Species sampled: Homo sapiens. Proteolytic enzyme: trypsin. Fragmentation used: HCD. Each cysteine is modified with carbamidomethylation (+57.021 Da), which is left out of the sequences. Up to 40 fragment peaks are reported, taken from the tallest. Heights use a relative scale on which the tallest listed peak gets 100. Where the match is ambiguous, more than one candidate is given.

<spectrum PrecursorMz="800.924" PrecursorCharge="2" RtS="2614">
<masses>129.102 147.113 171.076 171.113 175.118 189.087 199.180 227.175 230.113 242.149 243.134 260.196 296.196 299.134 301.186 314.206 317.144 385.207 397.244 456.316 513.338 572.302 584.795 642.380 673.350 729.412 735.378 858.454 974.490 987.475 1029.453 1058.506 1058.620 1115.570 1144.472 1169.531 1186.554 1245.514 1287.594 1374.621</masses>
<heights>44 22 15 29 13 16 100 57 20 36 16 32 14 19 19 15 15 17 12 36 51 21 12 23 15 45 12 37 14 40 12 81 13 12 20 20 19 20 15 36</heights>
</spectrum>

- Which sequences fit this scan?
  1. LLSTQAEESQ(deam)GPVLK (prob. 0.99)

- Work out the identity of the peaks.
  199.180: a2+
227.175: b2+
513.338: y5+
729.412: y7+
129.102: y1-H2O+
858.454: y8+
456.316: y4+
260.196: y2+
642.380: y6+
147.113: y1+
230.113: int(TQ)
299.134: int(STQ-H2O)
189.087: int(ST)
317.144: int(STQ)
314.206: b3+
171.076: int(ST-H2O)
296.196: b3-H2O+
397.244: b4-H2O+
735.378: y14-H2O++
584.795: y11-H2O++

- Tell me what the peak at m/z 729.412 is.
  It is y7+ at m/z 729.412: the last 7 residues (SQGPVLK), charge 1+.

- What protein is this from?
  Pro-interleukin-16 (IL16, Q14005), residues 944 to 958.